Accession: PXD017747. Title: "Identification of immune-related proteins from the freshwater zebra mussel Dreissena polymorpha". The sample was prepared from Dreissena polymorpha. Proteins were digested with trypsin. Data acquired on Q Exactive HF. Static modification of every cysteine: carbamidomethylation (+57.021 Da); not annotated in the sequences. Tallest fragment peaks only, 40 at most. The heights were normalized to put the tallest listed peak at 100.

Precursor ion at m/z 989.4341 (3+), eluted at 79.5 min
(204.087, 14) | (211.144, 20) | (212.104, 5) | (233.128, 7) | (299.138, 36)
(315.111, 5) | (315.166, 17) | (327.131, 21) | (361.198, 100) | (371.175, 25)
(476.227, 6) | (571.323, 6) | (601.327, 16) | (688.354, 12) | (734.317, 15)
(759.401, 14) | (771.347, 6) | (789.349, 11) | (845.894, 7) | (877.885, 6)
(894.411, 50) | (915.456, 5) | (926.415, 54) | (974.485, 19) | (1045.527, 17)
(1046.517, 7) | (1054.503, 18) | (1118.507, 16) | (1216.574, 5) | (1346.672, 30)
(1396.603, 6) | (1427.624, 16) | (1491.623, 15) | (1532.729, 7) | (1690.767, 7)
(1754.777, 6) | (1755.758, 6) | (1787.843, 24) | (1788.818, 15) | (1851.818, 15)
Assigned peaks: 361.20 [y2 +WR]; 476.23 [y3 +D]; 1118.51 [y8]; 1396.60 [y10 +YD]; 1754.78 [y14]; 877.89 [y14++]; 1851.82 [y15 +P]; 926.42 [y15++]; 327.13 [b2 +YY]; 1690.77 [y14-CH4SO]; 894.41 [y15-CH4SO++]; 299.14 [a2]; 212.10 [int. PGG]; 315.11 [int. CGP]; 371.18 [int. PLC]
Likeliest peptide: YYPLCGPYTPPGGFYDGM(ox)FYKDWR - 90%
Molecular formula: C142H184N30O37S2
Bonds covered: 7 of 23
Source protein: Fibrinogen C-terminal domain-containing protein (DPMN_129865, A0A9D4H1Y3)
Location: 228-251
Stretches of unproven order: P3-T9, P11-F14, Y15-D16, G17-K21, W23-R24